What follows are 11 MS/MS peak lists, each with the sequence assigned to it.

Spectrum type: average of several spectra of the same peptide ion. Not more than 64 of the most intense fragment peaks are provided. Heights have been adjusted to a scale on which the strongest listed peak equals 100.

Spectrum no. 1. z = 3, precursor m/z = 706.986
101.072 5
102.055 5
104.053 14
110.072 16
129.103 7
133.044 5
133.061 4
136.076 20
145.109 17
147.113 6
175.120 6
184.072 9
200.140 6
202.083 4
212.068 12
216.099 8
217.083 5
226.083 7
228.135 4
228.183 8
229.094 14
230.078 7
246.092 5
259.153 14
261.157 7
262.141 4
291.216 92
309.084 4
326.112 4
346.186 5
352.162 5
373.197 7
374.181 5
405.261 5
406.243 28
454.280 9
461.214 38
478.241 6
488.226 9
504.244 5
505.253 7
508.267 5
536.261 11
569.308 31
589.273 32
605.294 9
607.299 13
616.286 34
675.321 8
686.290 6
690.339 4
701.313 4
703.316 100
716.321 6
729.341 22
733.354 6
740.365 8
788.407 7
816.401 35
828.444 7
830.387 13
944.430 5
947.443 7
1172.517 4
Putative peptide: (+144.10)-NSDQNIMNNNTC(+57.02)YDK(+144.10) - 99%
Theoretical neutral mass: 2117.9350 Da
Marked peaks:
101.072 5 imm. Q
102.055 5 ?
104.053 14 imm. M
110.072 16 ?
129.103 7 ?
133.044 5 imm. C(cam)
133.061 4 ?
136.076 20 imm. Y
145.109 17 cleaved tag
147.113 6 ?
175.120 6 ?
184.072 9 ?
200.140 6 int NI-CO
202.083 4 ?
212.068 12 ?
216.099 8 int NT
217.083 5 ?
226.083 7 ?
228.135 4 int NI
228.183 8 ?
229.094 14 int NN
230.078 7 ?
246.092 5 int MN
259.153 14 b1
261.157 7 ?
262.141 4 ?
291.216 92 y1
309.084 4 ?
326.112 4 ?
346.186 5 b2
352.162 5 ?
373.197 7 ?
374.181 5 ?
405.261 5 ?
406.243 28 y2
454.280 9 ?
461.214 38 b3
478.241 6 ?
488.226 9 ?
504.244 5 ?
505.253 7 ?
508.267 5 ?
536.261 11 ?
569.308 31 y3
589.273 32 b4
605.294 9 ?
607.299 13 ?
616.286 34 ?
675.321 8 a5
686.290 6 b5-NH3
690.339 4 ?
701.313 4 precursor-NH3 3+
703.316 100 b5
716.321 6 ?
729.341 22 y4
733.354 6 ?
740.365 8 ?
788.407 7 a6
816.401 35 b6
828.444 7 ?
830.387 13 y5
944.430 5 y6
947.443 7 b7
1172.517 4 y8

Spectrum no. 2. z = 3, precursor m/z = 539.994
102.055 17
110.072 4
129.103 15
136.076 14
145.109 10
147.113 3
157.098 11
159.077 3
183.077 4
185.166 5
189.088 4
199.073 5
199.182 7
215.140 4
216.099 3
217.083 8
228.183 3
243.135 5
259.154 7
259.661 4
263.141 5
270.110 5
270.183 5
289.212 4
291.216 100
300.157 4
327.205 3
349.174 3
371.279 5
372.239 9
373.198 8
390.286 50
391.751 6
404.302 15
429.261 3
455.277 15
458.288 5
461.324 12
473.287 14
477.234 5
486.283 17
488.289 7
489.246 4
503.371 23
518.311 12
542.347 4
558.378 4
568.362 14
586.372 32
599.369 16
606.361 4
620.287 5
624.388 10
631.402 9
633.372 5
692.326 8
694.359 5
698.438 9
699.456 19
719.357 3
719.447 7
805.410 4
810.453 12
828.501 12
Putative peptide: (+144.10)-NLTLLEASELVK(+144.10) - 99%
Theoretical neutral mass: 1616.9593 Da
Marked peaks:
102.055 17 imm. E
110.072 4 ?
129.103 15 ?
136.076 14 ?
145.109 10 cleaved tag
147.113 3 ?
157.098 11 ?
159.077 3 int AS
183.077 4 ?
185.166 5 ?
189.088 4 int SE-CO
199.073 5 int SE-H2O
199.182 7 ?
215.140 4 int LT
216.099 3 ?
217.083 8 int SE
228.183 3 ?
243.135 5 int LE
259.154 7 b1
259.661 4 ?
263.141 5 ?
270.110 5 ?
270.183 5 ?
289.212 4 ?
291.216 100 y1
300.157 4 ?
327.205 3 ?
349.174 3 ?
371.279 5 ?
372.239 9 b2
373.198 8 ?
390.286 50 y2
391.751 6 ?
404.302 15 ?
429.261 3 ?
455.277 15 b3-H2O
458.288 5 ?
461.324 12 ?
473.287 14 b3
477.234 5 ?
486.283 17 ?
488.289 7 ?
489.246 4 ?
503.371 23 y3
518.311 12 ?
542.347 4 ?
558.378 4 a4
568.362 14 b4-H2O
586.372 32 b4
599.369 16 ?
606.361 4 ?
620.287 5 ?
624.388 10 ?
631.402 9 ?
633.372 5 ?
692.326 8 ?
694.359 5 ?
698.438 9 ?
699.456 19 b5
719.357 3 ?
719.447 7 y5
805.410 4 ?
810.453 12 ?
828.501 12 b6

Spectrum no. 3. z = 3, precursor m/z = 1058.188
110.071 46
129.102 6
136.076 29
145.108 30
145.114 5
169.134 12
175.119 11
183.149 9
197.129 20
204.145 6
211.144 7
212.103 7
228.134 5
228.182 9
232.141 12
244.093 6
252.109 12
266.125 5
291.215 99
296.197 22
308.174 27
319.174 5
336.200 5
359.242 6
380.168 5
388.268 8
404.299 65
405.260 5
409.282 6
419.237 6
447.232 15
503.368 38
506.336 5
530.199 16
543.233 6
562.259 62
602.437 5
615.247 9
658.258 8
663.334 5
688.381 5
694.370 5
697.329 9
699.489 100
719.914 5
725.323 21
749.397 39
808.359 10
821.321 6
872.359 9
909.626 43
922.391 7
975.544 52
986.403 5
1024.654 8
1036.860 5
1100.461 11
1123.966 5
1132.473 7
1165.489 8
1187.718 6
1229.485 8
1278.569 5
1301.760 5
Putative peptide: (+144.10)-SSQDYM(+15.99)NNELTYGAHNYDPIPVVLK(+144.10) - 99%
Theoretical neutral mass: 3171.5427 Da
Marked peaks:
110.071 46 imm. H
129.102 6 ?
136.076 29 imm. Y
145.108 30 cleaved tag
145.114 5 ?
169.134 12 int PV-CO
175.119 11 ?
183.149 9 int PI-CO
197.129 20 int PV
204.145 6 a1
211.144 7 int PI
212.103 7 ?
228.134 5 ?
228.182 9 ?
232.141 12 b1
244.093 6 int QD
252.109 12 int HN
266.125 5 int GAH
291.215 99 y1
296.197 22 int PVV
308.174 27 ?
319.174 5 b2
336.200 5 ?
359.242 6 ?
380.168 5 int GAHN
388.268 8 ?
404.299 65 y2
405.260 5 ?
409.282 6 int IPVV
419.237 6 a3
447.232 15 b3
503.368 38 y3
506.336 5 int PIPVV
530.199 16 int HNYD
543.233 6 ?
562.259 62 b4
602.437 5 y4
615.247 9 ?
658.258 8 ?
663.334 5 ?
688.381 5 ?
694.370 5 ?
697.329 9 a5
699.489 100 y5
719.914 5 y11 2+
725.323 21 b5
749.397 39 ?
808.359 10 b6-CH4SO
821.321 6 ?
872.359 9 b6
909.626 43 y7
922.391 7 b7-CH4SO
975.544 52 ?
986.403 5 b7
1024.654 8 y8
1036.860 5 precursor-CH4SO 3+
1100.461 11 ?
1123.966 5 b18-NH3 2+
1132.473 7 b18 2+
1165.489 8 b9-CH4SO
1187.718 6 y9
1229.485 8 b9
1278.569 5 b10-CH4SO
1301.760 5 y10

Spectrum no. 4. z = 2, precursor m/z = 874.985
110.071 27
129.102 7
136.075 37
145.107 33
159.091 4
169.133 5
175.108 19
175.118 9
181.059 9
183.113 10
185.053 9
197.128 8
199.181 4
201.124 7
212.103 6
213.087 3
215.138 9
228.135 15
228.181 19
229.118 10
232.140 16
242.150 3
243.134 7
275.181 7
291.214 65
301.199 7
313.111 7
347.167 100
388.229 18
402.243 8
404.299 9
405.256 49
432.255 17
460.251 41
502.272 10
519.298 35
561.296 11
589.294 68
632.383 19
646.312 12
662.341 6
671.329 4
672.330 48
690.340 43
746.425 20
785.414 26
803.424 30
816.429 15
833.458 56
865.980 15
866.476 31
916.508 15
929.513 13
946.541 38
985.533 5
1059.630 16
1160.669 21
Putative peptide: (+144.10)-SDLETLLSNLNNK(+144.10) - 99%
Theoretical neutral mass: 1747.9560 Da
Marked peaks:
110.071 27 ?
129.102 7 ?
136.075 37 ?
145.107 33 cleaved tag
159.091 4 ?
169.133 5 ?
175.108 19 ?
175.118 9 ?
181.059 9 ?
183.113 10 int LS-H2O
185.053 9 ?
197.128 8 int TL-H2O
199.181 4 ?
201.124 7 int LS
212.103 6 ?
213.087 3 ?
215.138 9 int TL
228.135 15 int NL
228.181 19 ?
229.118 10 int DL
232.140 16 b1
242.150 3 ?
243.134 7 int LE
275.181 7 ?
291.214 65 y1
301.199 7 ?
313.111 7 ?
347.167 100 b2
388.229 18 y2-NH3
402.243 8 ?
404.299 9 ?
405.256 49 y2
432.255 17 a3
460.251 41 b3
502.272 10 y3-NH3
519.298 35 y3
561.296 11 a4
589.294 68 b4
632.383 19 y4
646.312 12 ?
662.341 6 a5
671.329 4 ?
672.330 48 b5-H2O
690.340 43 b5
746.425 20 y5
785.414 26 b6-H2O
803.424 30 b6
816.429 15 y6-NH3
833.458 56 y6
865.980 15 precursor-H2O 2+
866.476 31 precursor-NH3 2+
916.508 15 b7
929.513 13 y7-NH3
946.541 38 y7
985.533 5 b8-H2O
1059.630 16 y8
1160.669 21 y9

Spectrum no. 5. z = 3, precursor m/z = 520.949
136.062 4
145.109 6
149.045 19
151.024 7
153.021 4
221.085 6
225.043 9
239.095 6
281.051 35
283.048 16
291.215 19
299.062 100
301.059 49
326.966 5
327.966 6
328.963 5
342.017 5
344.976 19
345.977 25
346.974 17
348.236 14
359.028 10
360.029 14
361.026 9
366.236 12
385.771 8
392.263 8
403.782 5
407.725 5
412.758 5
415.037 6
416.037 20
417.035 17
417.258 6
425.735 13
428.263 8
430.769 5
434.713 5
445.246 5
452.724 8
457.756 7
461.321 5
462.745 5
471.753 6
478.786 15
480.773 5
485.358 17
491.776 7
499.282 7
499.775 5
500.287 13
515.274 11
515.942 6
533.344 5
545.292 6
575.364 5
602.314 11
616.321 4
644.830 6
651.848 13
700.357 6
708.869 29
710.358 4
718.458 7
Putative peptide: (+144.10)-NVNENDRNLGK(+144.10) - 90%
Theoretical neutral mass: 1559.8260 Da
Marked peaks:
136.062 4 ?
145.109 6 cleaved tag
149.045 19 ?
151.024 7 ?
153.021 4 ?
221.085 6 ?
225.043 9 ?
239.095 6 ?
281.051 35 ?
283.048 16 ?
291.215 19 y1
299.062 100 ?
301.059 49 ?
326.966 5 ?
327.966 6 ?
328.963 5 ?
342.017 5 ?
344.976 19 ?
345.977 25 ?
346.974 17 ?
348.236 14 y2
359.028 10 ?
360.029 14 ?
361.026 9 ?
366.236 12 y5 2+
385.771 8 ?
392.263 8 ?
403.782 5 ?
407.725 5 ?
412.758 5 ?
415.037 6 ?
416.037 20 ?
417.035 17 ?
417.258 6 ?
425.735 13 ?
428.263 8 ?
430.769 5 ?
434.713 5 ?
445.246 5 ?
452.724 8 ?
457.756 7 ?
461.321 5 y3
462.745 5 ?
471.753 6 ?
478.786 15 ?
480.773 5 y7 2+
485.358 17 ?
491.776 7 ?
499.282 7 ?
499.775 5 ?
500.287 13 ?
515.274 11 precursor-NH3 3+
515.942 6 ?
533.344 5 ?
545.292 6 y8 2+
575.364 5 y4
602.314 11 y9 2+
616.321 4 ?
644.830 6 ?
651.848 13 y10 2+
700.357 6 ?
708.869 29 ?
710.358 4 ?
718.458 7 ?

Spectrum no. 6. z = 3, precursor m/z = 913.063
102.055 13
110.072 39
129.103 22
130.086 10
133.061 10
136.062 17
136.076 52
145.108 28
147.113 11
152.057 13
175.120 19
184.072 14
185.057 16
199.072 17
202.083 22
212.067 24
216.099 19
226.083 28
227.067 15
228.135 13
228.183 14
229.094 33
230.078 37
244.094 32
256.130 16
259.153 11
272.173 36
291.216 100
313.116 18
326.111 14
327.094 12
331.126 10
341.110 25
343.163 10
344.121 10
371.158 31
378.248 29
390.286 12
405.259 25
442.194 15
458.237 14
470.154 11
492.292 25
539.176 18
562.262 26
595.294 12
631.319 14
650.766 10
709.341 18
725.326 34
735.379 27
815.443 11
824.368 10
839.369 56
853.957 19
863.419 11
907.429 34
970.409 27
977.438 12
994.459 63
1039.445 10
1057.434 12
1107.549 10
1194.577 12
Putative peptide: (+144.10)-TDSNYNMSNENESISGDNENSK(+144.10) - 99%
Theoretical neutral mass: 2736.1660 Da
Marked peaks:
102.055 13 imm. E
110.072 39 ?
129.103 22 ?
130.086 10 ?
133.061 10 ?
136.062 17 ?
136.076 52 imm. Y
145.108 28 cleaved tag
147.113 11 ?
152.057 13 ?
175.120 19 ?
184.072 14 ?
185.057 16 ?
199.072 17 ?
202.083 22 ?
212.067 24 ?
216.099 19 ?
226.083 28 ?
227.067 15 ?
228.135 13 ?
228.183 14 ?
229.094 33 ?
230.078 37 ?
244.094 32 ?
256.130 16 ?
259.153 11 ?
272.173 36 ?
291.216 100 y1
313.116 18 int SNE-H2O
326.111 14 ?
327.094 12 ?
331.126 10 int SNE
341.110 25 ?
343.163 10 ?
344.121 10 ?
371.158 31 ?
378.248 29 y2
390.286 12 ?
405.259 25 ?
442.194 15 ?
458.237 14 ?
470.154 11 ?
492.292 25 y3
539.176 18 ?
562.262 26 b4
595.294 12 ?
631.319 14 ?
650.766 10 ?
709.341 18 ?
725.326 34 b5
735.379 27 y5
815.443 11 ?
824.368 10 ?
839.369 56 b6
853.957 19 ?
863.419 11 ?
907.429 34 y7
970.409 27 b7
977.438 12 y8-NH3
994.459 63 y8
1039.445 10 ?
1057.434 12 b8
1107.549 10 y9
1194.577 12 y10

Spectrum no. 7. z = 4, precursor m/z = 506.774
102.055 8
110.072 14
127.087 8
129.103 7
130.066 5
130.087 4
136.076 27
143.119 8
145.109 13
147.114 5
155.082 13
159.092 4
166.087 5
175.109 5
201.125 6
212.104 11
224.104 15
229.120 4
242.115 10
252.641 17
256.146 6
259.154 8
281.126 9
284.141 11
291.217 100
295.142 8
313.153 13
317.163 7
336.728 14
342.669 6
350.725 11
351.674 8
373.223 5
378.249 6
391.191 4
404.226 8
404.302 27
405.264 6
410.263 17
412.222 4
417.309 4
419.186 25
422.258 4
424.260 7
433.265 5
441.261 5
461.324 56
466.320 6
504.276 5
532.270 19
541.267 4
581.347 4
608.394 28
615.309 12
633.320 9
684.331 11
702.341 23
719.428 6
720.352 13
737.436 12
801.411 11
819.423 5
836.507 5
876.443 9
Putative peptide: (+144.10)-NC(+57.02)ITSVGPGSAVEFGLK(+144.10) - 99%
Theoretical neutral mass: 2023.0652 Da
Marked peaks:
102.055 8 imm. E
110.072 14 ?
127.087 8 int GP-CO
129.103 7 ?
130.066 5 ?
130.087 4 ?
136.076 27 ?
143.119 8 ?
145.109 13 cleaved tag
147.114 5 ?
155.082 13 int GP
159.092 4 ?
166.087 5 ?
175.109 5 ?
201.125 6 int VE-CO
212.104 11 int GPG
224.104 15 int PGS-H2O
229.120 4 int VE
242.115 10 int PGS
252.641 17 ?
256.146 6 ?
259.154 8 b1
281.126 9 ?
284.141 11 ?
291.217 100 y1
295.142 8 ?
313.153 13 int PGSA
317.163 7 ?
336.728 14 ?
342.669 6 ?
350.725 11 ?
351.674 8 ?
373.223 5 ?
378.249 6 ?
391.191 4 a2
404.226 8 ?
404.302 27 y2
405.264 6 ?
410.263 17 ?
412.222 4 int PGSAV
417.309 4 ?
419.186 25 b2
422.258 4 ?
424.260 7 ?
433.265 5 ?
441.261 5 ?
461.324 56 y3
466.320 6 ?
504.276 5 a3
532.270 19 b3
541.267 4 int PGSAVE
581.347 4 ?
608.394 28 y4
615.309 12 b4-H2O
633.320 9 b4
684.331 11 ?
702.341 23 b5-H2O
719.428 6 y5-H2O
720.352 13 b5
737.436 12 y5
801.411 11 b6-H2O
819.423 5 b6
836.507 5 y6
876.443 9 b7

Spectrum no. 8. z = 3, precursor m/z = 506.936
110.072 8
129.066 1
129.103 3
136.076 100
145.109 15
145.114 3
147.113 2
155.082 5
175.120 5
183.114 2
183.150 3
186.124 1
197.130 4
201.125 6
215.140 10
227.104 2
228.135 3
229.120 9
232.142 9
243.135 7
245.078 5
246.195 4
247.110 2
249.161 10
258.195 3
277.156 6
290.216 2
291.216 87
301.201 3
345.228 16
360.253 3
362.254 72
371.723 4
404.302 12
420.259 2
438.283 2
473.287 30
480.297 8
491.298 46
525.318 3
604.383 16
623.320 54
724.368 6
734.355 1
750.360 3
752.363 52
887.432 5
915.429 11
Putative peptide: (+144.10)-SLYDEYLEAK(+144.10) - 99%
Theoretical neutral mass: 1517.7857 Da
Marked peaks:
110.072 8 ?
129.066 1 ?
129.103 3 ?
136.076 100 imm. Y
145.109 15 cleaved tag
145.114 3 ?
147.113 2 ?
155.082 5 ?
175.120 5 ?
183.114 2 ?
183.150 3 ?
186.124 1 ?
197.130 4 ?
201.125 6 ?
215.140 10 int LE-CO
227.104 2 ?
228.135 3 ?
229.120 9 ?
232.142 9 b1
243.135 7 int LE
245.078 5 int DE
246.195 4 ?
247.110 2 ?
249.161 10 int LY-CO
258.195 3 ?
277.156 6 int LY
290.216 2 ?
291.216 87 y1
301.201 3 ?
345.228 16 b2
360.253 3 ?
362.254 72 y2
371.723 4 ?
404.302 12 ?
420.259 2 ?
438.283 2 ?
473.287 30 y3-H2O
480.297 8 a3
491.298 46 y3
525.318 3 ?
604.383 16 y4
623.320 54 b4
724.368 6 a5
734.355 1 b5-H2O
750.360 3 ?
752.363 52 b5
887.432 5 a6
915.429 11 b6

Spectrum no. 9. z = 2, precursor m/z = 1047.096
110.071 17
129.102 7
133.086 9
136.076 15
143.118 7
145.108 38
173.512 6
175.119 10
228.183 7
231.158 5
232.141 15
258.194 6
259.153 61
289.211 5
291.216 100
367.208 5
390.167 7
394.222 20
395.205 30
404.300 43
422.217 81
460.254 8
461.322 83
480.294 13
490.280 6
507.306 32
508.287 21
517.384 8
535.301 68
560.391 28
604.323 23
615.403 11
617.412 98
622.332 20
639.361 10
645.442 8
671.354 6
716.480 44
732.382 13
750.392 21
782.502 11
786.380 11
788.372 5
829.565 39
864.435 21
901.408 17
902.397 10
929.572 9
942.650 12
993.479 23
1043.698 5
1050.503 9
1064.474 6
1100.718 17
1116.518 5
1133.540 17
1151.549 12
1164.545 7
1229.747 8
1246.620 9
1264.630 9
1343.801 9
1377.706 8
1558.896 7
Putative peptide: (+144.10)-NYLSQNEGTILVGVGLK(+144.10) - 99%
Theoretical neutral mass: 2092.1772 Da
Marked peaks:
110.071 17 ?
129.102 7 ?
133.086 9 ?
136.076 15 imm. Y
143.118 7 ?
145.108 38 cleaved tag
173.512 6 ?
175.119 10 ?
228.183 7 ?
231.158 5 a1
232.141 15 ?
258.194 6 ?
259.153 61 b1
289.211 5 ?
291.216 100 y1
367.208 5 ?
390.167 7 ?
394.222 20 a2
395.205 30 ?
404.300 43 y2
422.217 81 b2
460.254 8 ?
461.322 83 y3
480.294 13 ?
490.280 6 ?
507.306 32 a3
508.287 21 ?
517.384 8 ?
535.301 68 b3
560.391 28 y4
604.323 23 b4-H2O
615.403 11 ?
617.412 98 y5
622.332 20 b4
639.361 10 ?
645.442 8 ?
671.354 6 ?
716.480 44 y6
732.382 13 b5-H2O
750.392 21 b5
782.502 11 ?
786.380 11 ?
788.372 5 ?
829.565 39 y7
864.435 21 b6
901.408 17 ?
902.397 10 ?
929.572 9 ?
942.650 12 y8
993.479 23 b7
1043.698 5 y9
1050.503 9 b8
1064.474 6 ?
1100.718 17 y10
1116.518 5 ?
1133.540 17 b9-H2O
1151.549 12 b9
1164.545 7 ?
1229.747 8 ?
1246.620 9 b10-H2O
1264.630 9 b10
1343.801 9 y12
1377.706 8 b11
1558.896 7 y14

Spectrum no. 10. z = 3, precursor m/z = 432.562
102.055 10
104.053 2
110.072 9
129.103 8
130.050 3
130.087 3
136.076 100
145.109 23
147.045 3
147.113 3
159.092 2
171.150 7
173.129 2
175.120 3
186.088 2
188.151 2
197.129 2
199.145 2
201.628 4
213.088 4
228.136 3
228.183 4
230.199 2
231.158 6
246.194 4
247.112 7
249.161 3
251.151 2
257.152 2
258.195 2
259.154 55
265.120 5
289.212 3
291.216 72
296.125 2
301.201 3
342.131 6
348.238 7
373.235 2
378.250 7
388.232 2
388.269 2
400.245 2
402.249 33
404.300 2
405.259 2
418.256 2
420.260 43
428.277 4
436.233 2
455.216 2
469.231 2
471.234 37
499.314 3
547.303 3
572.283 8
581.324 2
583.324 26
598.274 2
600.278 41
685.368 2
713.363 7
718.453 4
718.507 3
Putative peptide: (+144.10)-NPDELYEK(+144.10) - 99%
Theoretical neutral mass: 1294.6649 Da
Marked peaks:
102.055 10 imm. E
104.053 2 ?
110.072 9 ?
129.103 8 ?
130.050 3 ?
130.087 3 ?
136.076 100 imm. Y
145.109 23 cleaved tag
147.045 3 ?
147.113 3 ?
159.092 2 ?
171.150 7 ?
173.129 2 ?
175.120 3 ?
186.088 2 ?
188.151 2 ?
197.129 2 ?
199.145 2 ?
201.628 4 y2-H2O 2+
213.088 4 int PD
228.136 3 ?
228.183 4 ?
230.199 2 ?
231.158 6 a1
246.194 4 ?
247.112 7 ?
249.161 3 ?
251.151 2 ?
257.152 2 ?
258.195 2 ?
259.154 55 b1
265.120 5 ?
289.212 3 ?
291.216 72 y1
296.125 2 ?
301.201 3 ?
342.131 6 int PDE
348.238 7 ?
373.235 2 ?
378.250 7 ?
388.232 2 ?
388.269 2 ?
400.245 2 ?
402.249 33 y2-H2O
404.300 2 ?
405.259 2 ?
418.256 2 ?
420.260 43 y2
428.277 4 ?
436.233 2 ?
455.216 2 int PDEL
469.231 2 ?
471.234 37 b3
499.314 3 ?
547.303 3 ?
572.283 8 a4
581.324 2 ?
583.324 26 y3
598.274 2 ?
600.278 41 b4
685.368 2 a5
713.363 7 b5
718.453 4 ?
718.507 3 ?

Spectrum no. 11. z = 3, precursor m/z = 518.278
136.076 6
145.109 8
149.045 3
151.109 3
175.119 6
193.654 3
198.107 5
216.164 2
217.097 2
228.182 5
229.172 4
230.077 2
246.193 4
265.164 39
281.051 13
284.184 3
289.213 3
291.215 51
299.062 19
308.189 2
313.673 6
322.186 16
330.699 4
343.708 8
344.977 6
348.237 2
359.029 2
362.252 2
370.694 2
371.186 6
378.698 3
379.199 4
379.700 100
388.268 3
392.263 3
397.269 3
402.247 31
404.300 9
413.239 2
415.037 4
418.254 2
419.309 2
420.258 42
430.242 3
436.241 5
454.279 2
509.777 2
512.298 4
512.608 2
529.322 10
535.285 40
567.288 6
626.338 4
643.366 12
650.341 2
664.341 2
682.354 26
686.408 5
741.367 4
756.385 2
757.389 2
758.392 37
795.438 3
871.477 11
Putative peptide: (+144.10)-RIDNDLFDEK(+144.10) - 99%
Theoretical neutral mass: 1551.8137 Da
Marked peaks:
136.076 6 ?
145.109 8 cleaved tag
149.045 3 ?
151.109 3 b1 2+
175.119 6 ?
193.654 3 ?
198.107 5 ?
216.164 2 ?
217.097 2 ?
228.182 5 ?
229.172 4 ?
230.077 2 int DN
246.193 4 ?
265.164 39 b3 2+
281.051 13 ?
284.184 3 ?
289.213 3 ?
291.215 51 y1
299.062 19 ?
308.189 2 ?
313.673 6 b4-NH3 2+
322.186 16 b4 2+
330.699 4 ?
343.708 8 ?
344.977 6 ?
348.237 2 ?
359.029 2 ?
362.252 2 ?
370.694 2 b5-H2O 2+
371.186 6 b5-NH3 2+
378.698 3 ?
379.199 4 ?
379.700 100 b5 2+
388.268 3 ?
392.263 3 ?
397.269 3 b2-NH3
402.247 31 y2-H2O
404.300 9 ?
413.239 2 ?
415.037 4 ?
418.254 2 ?
419.309 2 ?
420.258 42 y2
430.242 3 ?
436.241 5 b6 2+
454.279 2 ?
509.777 2 b7 2+
512.298 4 b3-NH3
512.608 2 precursor-NH3 3+
529.322 10 b3
535.285 40 y3
567.288 6 b8 2+
626.338 4 b4-NH3
643.366 12 b4
650.341 2 ?
664.341 2 y4-H2O
682.354 26 y4
686.408 5 ?
741.367 4 b5-NH3
756.385 2 ?
757.389 2 ?
758.392 37 b5
795.438 3 y5
871.477 11 b6

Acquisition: Taxonomy: Plasmodium falciparum. Fragmentation mode: HCD.